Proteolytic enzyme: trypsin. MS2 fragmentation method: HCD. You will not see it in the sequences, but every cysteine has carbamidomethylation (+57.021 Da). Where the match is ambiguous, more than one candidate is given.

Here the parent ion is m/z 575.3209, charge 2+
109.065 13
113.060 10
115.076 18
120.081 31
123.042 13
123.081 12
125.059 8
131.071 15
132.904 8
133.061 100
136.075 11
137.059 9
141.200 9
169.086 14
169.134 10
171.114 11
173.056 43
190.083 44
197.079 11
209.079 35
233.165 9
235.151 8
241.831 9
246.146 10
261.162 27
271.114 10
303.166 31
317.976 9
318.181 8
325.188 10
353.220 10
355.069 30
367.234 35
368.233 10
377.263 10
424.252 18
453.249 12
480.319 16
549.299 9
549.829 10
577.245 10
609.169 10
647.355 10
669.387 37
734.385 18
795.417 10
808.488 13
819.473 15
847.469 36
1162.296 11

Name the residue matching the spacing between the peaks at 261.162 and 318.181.
Observed 57.019, residue mass 57.021, matched to glycine (G).

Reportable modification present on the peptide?
No, nothing to report.

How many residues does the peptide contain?
11 residues in total.

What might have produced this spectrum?
IFGYPVGIIGN [very strong, 99%]

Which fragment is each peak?
133.061 (y1); 190.083 (y2); 173.056 (y2-NH3); 669.387 (y7); 847.469 (b8); 367.234 (internal-PVGI); 303.166 (y3); 120.081 (imm. F); 261.162 (b2); 734.385 (b7); 480.319 (internal-PVGII); 819.473 (a8); 171.114 (internal-GI); 136.075 (imm. Y); 233.165 (a2); 318.181 (b3)